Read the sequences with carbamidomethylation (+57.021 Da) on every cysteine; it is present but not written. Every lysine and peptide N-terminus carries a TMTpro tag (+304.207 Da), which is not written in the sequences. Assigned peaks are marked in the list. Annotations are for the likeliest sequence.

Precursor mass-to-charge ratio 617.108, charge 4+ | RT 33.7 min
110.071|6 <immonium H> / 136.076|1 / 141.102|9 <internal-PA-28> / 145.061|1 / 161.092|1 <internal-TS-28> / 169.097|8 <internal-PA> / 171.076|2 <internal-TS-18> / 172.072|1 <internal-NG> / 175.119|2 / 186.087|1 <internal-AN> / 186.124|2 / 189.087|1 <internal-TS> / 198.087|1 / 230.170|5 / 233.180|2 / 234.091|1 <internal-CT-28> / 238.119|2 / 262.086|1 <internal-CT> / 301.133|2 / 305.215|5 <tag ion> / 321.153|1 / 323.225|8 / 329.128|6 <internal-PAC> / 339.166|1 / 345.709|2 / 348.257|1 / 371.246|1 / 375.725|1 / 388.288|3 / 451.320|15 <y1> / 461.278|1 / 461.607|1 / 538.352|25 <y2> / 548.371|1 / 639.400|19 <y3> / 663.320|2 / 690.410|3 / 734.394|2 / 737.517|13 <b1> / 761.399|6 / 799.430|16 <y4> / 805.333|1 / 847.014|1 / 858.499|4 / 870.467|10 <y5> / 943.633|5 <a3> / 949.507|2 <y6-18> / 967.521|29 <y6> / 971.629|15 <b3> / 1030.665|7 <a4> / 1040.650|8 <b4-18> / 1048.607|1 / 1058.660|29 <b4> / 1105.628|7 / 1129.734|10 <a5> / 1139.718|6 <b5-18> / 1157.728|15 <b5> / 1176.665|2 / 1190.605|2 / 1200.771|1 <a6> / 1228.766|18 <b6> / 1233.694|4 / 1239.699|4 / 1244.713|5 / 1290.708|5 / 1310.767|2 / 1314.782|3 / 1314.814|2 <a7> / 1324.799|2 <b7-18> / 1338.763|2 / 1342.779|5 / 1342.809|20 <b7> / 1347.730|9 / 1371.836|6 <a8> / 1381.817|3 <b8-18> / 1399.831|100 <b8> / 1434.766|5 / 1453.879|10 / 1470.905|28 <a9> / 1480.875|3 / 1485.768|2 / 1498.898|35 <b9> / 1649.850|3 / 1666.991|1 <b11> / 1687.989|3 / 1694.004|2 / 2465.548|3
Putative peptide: KPHSVANGVPACTSK
Match probability: 99%
Matched intensity: 77% | Backbone bonds with an ion: 13 of 14 | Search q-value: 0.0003 | Precursor neutral mass: 2464.403 Da | Residues the ladder does not order: P2-H3

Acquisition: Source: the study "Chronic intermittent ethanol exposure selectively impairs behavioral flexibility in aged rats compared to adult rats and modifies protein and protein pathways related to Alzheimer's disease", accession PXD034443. The sample material stems from Rattus norvegicus. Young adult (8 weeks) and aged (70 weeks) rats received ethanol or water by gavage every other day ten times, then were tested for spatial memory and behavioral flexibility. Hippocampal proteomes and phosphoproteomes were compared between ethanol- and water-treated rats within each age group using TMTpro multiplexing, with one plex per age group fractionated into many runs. The sample: material: hippocampus; time: young adult (8 weeks old at start); tmt mix: ethanol gavage and water gavage rats; fraction: 15. The sample was digested using trypsin. Instrument for these spectra: Q Exactive HF.